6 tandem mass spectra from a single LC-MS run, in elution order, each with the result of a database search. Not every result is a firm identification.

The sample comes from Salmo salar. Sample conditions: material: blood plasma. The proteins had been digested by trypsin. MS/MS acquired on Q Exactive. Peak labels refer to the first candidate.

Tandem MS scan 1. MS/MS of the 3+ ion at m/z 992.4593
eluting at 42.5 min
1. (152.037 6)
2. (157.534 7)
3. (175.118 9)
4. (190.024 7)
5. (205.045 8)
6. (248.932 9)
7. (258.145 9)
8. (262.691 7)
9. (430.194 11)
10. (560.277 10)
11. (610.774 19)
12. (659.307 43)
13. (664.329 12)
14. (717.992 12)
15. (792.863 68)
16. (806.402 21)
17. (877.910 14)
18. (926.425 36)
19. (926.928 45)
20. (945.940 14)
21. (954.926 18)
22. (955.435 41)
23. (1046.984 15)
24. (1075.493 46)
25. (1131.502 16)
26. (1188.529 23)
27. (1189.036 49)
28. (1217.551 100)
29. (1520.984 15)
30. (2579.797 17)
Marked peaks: [(175.118, "y1"), (258.145, "b3"), (430.194, "b5"), (560.277, "y4-17"), (610.774, "y12^2"), (659.307, "y13^2"), (664.329, "y5"), (792.863, "y16^2"), (877.910, "y18^2"), (926.425, "y19^2"), (926.928, "y19^2 M+1"), (945.940, "y20-18^2"), (954.926, "y20^2"), (955.435, "y20^2 M+1"), (1046.984, "y22^2"), (1075.493, "y23^2"), (1131.502, "y24-17^2"), (1188.529, "y25^2"), (1189.036, "y25^2 M+1")]
Candidates: {"GLSGDLGPEGPSGPP(ox)GPP(ox)GPP(ox)GSGGGQSHQHR": "35%", "other": "65%"}

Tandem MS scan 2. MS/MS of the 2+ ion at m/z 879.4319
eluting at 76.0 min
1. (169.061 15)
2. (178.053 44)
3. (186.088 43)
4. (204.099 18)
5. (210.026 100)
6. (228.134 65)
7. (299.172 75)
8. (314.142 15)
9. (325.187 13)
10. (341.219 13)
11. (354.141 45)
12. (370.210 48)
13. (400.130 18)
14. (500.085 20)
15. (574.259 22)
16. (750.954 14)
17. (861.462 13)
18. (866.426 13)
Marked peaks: [(186.088, "y2-18"), (204.099, "y2"), (228.134, "b2"), (299.172, "b3"), (325.187, "int. AVGP"), (370.210, "b4"), (574.259, "y6")]
Candidates: {"VQAAVGPMTESLGQGQGQ": "90%"}
Calculated mass: 1756.8414 Da | Bond coverage: 5 of 17 | From protein: Apolipoprotein A-II (LOC106605687, A0A1S3RYP1)

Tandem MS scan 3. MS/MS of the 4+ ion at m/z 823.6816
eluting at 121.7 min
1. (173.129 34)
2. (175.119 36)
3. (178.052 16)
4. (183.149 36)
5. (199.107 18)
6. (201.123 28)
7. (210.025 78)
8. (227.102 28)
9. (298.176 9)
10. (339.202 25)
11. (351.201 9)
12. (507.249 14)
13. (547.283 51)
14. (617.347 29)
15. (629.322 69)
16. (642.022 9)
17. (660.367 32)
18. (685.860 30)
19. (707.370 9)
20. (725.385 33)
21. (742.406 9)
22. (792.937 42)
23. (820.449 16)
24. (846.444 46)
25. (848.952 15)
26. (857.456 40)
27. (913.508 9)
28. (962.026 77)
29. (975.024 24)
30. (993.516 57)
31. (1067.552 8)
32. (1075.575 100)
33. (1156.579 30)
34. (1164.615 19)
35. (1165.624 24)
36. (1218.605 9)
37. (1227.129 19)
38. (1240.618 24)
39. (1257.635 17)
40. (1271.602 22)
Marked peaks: [(173.129, "a2"), (175.119, "y1"), (201.123, "b2"), (298.176, "int. PLS"), (339.202, "int. PIQ"), (617.347, "y5"), (629.322, "y11^2"), (685.860, "y12^2"), (707.370, "b8-18"), (725.385, "b8"), (742.406, "y13^2"), (820.449, "b9-18"), (913.508, "y16^2"), (962.026, "y17^2"), (1240.618, "y11-17"), (1257.635, "y11")]
Candidates: {"TVGDAPALLSSEPEPIQTLIPLSMPDANTRR as its M+2 isotope": "50%", "TVGDAPALLSSEPEPIQ(deam)TLIPLSMPDANTRR as its M+1 isotope": "35%"}
Either deamidation, or the instrument picked a heavier isotope.
From protein: Complement component C9 (c9, A0A1S3LT49)

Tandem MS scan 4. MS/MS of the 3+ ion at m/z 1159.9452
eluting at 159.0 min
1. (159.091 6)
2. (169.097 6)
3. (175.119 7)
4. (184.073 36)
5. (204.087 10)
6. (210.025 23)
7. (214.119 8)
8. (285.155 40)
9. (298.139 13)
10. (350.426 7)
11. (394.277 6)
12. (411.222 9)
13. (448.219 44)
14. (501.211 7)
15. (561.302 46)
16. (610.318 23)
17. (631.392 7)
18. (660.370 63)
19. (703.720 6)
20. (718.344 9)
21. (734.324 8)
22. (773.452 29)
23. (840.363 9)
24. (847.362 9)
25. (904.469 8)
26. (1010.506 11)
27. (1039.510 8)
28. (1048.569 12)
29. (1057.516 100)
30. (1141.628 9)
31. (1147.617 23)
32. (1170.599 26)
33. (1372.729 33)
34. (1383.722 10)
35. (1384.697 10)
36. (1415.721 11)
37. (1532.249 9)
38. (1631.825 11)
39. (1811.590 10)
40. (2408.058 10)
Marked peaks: [(169.097, "int. PA"), (214.119, "b2"), (285.155, "b3"), (298.139, "int. PAE"), (411.222, "int. PAEL"), (448.219, "b4"), (561.302, "b5"), (610.318, "int. PAELAQ"), (660.370, "b6"), (773.452, "b7"), (1039.510, "y9-18"), (1057.516, "y9"), (1147.617, "b10"), (1170.599, "y10"), (1372.729, "b12"), (1383.722, "y13")]
Candidates: {"(carb)-VAAYLVLMKDPQPAELAQLAAALPIEEDQQAK": "40%", "other": "60%"}

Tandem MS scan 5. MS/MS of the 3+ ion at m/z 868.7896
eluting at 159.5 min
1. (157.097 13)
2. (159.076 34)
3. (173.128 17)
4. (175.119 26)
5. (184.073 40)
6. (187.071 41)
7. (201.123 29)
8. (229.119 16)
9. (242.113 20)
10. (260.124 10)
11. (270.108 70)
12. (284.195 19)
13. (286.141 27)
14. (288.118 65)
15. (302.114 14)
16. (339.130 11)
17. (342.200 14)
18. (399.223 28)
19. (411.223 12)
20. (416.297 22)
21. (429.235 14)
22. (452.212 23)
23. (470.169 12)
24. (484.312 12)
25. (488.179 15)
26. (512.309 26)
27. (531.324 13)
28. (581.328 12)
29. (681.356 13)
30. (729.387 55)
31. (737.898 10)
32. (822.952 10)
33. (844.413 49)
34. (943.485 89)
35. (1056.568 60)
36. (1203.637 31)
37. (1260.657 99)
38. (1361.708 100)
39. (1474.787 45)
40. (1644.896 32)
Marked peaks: [(159.076, "a2"), (173.128, "int. SI-28"), (175.119, "y1"), (187.071, "b2"), (201.123, "int. SI"), (229.119, "int. LD"), (260.124, "a3"), (270.108, "b3-18"), (284.195, "int. IGL"), (286.141, "int. DIG"), (288.118, "b3"), (342.200, "int. ILD"), (399.223, "int. LDIG"), (416.297, "y3"), (429.235, "int. SILD"), (488.179, "b5-18"), (531.324, "y4"), (681.356, "y12^2"), (729.387, "y6"), (737.898, "y13^2"), (822.952, "y15^2"), (844.413, "y7"), (943.485, "y8"), (1056.568, "y9"), (1203.637, "y10"), (1260.657, "y11"), (1361.708, "y12"), (1474.787, "y13"), (1644.896, "y15")]
Candidates: {"DATMSILDIGLLTGFIVDTD(-h2o)DLKR": "65%", "DATMSILDIGLLTGFIVDT(-h2o)DDLKR": "20%", "other": "15%"}
Too few site-determining ions to place the modification firmly.

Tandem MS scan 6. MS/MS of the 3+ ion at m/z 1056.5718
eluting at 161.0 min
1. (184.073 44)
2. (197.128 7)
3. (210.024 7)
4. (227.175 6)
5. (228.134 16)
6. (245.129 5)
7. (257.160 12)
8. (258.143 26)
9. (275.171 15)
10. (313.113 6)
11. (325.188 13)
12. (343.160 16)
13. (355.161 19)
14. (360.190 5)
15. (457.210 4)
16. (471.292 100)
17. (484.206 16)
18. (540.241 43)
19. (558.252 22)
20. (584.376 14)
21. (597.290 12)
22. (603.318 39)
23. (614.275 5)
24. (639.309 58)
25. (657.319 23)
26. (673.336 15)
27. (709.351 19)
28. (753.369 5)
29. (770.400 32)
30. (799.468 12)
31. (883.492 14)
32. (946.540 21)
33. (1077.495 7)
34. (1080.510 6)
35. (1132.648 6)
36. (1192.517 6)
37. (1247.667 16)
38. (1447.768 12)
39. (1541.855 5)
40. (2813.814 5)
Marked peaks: [(197.128, "int. PV"), (227.175, "int. LL"), (228.134, "b2"), (257.160, "y2-18"), (258.143, "y2-17"), (275.171, "y2"), (325.188, "int. PVQ"), (343.160, "b3"), (355.161, "int. QPE"), (471.292, "y4"), (484.206, "int. PEQE"), (540.241, "b5-18"), (558.252, "b5"), (584.376, "y5"), (597.290, "int. PEQEL"), (639.309, "b6-18"), (657.319, "b6"), (753.369, "b7-17"), (770.400, "b7"), (799.468, "y7"), (883.492, "b8"), (946.540, "y8"), (1132.648, "y10"), (1247.667, "y11"), (1447.768, "y13")]
Candidates: {"(carb)-AIDQSVLLLQPEQELSLDSVFSQLPVQK": "85%", "other": "15%"}
Calculated mass: 3166.6762 Da | Bond coverage: 14 of 27